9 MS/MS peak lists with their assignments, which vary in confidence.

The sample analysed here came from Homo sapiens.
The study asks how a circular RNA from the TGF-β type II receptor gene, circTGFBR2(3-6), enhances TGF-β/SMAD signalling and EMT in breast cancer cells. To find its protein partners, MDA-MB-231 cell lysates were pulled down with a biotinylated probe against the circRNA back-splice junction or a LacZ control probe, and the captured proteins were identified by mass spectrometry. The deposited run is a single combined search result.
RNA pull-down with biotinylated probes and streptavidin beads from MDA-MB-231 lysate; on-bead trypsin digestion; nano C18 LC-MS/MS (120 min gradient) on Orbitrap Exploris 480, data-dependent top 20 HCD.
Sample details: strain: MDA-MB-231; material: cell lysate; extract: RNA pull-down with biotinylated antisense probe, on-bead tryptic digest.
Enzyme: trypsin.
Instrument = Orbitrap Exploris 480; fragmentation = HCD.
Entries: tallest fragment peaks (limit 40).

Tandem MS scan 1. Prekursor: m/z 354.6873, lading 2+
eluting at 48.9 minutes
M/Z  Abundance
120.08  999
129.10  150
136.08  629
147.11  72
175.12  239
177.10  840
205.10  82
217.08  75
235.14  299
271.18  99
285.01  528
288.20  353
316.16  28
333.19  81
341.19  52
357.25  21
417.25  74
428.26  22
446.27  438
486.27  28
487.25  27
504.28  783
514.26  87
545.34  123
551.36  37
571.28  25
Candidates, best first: no confident match

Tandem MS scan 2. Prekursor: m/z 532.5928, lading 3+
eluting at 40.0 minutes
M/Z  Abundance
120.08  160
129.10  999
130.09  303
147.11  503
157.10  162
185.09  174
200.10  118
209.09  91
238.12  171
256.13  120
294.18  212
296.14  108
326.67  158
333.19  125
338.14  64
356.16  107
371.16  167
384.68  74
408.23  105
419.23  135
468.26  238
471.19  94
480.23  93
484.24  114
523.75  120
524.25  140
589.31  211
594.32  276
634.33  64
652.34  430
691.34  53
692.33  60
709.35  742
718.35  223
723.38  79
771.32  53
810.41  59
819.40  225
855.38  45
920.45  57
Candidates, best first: no peptide assigned

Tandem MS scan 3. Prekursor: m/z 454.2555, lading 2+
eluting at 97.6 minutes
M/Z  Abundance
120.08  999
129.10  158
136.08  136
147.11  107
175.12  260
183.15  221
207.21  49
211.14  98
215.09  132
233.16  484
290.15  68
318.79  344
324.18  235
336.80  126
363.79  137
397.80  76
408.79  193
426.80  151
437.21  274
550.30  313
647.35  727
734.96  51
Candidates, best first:
1) FLPLFDR (probable, 90%)
Precursor error: +0.1 ppm; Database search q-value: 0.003; From protein: 10 kDa heat shock protein, mitochondrial (HSPE1, P61604); Protein's organism: Homo sapiens
Fragment assignments: 120.08 immonium F, 175.12 y1, 183.15 internal LP-28, 211.14 internal LP, 233.16 a2, 290.15 y2, 324.18 y5^2, 437.21 y3, 550.30 y4, 647.35 y5

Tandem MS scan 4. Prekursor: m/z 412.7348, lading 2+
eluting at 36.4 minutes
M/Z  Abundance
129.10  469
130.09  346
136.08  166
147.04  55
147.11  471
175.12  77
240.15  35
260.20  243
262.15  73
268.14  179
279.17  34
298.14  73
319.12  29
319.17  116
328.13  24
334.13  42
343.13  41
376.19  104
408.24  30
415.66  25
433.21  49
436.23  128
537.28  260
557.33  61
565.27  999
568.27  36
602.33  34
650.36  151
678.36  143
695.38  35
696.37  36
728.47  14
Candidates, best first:
1) [Gln->pyro-Glu]-QRPAEIK (possible, 60%)
Fragment assignments: 129.10 y1-18, 130.09 y1-17, 147.11 y1, 240.15 a2, 260.20 y2, 268.14 b2, 279.17 y5^2, 298.14 internal PAE, 408.24 a4, 436.23 b4, 537.28 a5, 557.33 y5, 565.27 b5, 650.36 a6, 678.36 b6

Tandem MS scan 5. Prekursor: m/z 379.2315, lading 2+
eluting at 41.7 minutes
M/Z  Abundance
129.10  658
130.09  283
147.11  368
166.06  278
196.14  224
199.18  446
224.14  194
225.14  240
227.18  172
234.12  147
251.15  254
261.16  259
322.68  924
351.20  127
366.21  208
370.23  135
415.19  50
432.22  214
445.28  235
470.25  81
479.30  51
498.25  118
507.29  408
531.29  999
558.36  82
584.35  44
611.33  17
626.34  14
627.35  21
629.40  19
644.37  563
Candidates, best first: none found

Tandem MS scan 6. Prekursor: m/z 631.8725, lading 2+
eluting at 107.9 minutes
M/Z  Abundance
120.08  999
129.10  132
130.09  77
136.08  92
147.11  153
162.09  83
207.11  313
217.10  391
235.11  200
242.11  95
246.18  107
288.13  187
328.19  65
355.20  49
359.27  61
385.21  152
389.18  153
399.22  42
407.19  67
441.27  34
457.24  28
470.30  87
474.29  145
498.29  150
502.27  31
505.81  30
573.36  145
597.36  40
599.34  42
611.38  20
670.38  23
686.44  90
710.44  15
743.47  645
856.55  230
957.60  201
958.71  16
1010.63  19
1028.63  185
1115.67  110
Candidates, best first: unidentified

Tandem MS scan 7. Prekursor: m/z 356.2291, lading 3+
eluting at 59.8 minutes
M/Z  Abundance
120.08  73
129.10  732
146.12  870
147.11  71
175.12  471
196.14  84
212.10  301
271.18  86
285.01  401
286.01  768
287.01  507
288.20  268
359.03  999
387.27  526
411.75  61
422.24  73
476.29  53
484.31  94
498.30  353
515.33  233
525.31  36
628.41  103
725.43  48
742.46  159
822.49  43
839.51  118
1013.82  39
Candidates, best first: unassigned

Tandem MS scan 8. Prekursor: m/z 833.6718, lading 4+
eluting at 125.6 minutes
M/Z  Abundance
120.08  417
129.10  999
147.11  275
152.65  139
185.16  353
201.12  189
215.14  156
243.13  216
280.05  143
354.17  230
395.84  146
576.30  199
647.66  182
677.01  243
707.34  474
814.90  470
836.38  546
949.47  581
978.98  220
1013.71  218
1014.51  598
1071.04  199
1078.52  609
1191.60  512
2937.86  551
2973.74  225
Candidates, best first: unidentified

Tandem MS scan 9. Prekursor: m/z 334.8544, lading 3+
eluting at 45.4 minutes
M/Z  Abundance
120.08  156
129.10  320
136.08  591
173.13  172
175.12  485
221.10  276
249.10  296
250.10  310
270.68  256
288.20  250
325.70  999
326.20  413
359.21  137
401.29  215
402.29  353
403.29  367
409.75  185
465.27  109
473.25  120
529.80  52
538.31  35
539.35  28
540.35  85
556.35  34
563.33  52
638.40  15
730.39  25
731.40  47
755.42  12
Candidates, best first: no reliable match